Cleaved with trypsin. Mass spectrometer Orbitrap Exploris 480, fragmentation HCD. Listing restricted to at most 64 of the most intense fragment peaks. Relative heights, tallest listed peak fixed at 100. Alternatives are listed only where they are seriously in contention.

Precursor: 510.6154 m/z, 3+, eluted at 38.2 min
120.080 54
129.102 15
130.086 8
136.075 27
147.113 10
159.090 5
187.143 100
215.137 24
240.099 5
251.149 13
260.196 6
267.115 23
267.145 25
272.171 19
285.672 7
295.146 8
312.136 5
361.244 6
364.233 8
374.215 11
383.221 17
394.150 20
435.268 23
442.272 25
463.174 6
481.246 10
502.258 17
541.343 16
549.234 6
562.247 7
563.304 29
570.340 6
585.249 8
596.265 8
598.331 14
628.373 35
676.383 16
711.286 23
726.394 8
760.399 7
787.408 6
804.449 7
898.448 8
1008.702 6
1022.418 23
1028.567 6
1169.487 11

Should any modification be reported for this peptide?
Negative.

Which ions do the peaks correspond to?
147.113 y1
260.196 y2
361.244 y3
563.304 y5
676.383 y6
804.449 y7
251.149 b2
364.233 b3
435.268 b4
598.331 b5
726.394 b6
129.102 y1-H2O
130.086 y1-NH3
787.408 y7-NH3
570.340 a5
136.075 Y immonium

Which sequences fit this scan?
LHIAYQQISDTIK, probability 0.99

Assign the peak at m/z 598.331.
The peak at m/z 598.331 is b5: the first 5 residues (LHIAY), charge 1+.

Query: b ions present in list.
b2, b3, b4, b5 and b6.

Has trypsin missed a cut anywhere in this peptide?
None present.